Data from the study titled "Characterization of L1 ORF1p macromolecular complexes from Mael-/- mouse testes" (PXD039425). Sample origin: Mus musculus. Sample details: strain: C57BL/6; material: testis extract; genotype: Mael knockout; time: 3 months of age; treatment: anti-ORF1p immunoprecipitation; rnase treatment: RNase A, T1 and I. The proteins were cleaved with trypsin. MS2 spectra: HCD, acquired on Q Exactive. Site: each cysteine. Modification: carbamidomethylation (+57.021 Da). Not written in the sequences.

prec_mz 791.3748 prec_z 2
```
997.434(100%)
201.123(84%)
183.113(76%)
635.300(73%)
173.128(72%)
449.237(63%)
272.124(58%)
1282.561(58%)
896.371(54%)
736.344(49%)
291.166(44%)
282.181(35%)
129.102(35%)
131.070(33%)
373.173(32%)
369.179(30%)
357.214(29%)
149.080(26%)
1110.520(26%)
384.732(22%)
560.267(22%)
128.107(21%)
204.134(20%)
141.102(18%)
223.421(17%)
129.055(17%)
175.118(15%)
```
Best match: none found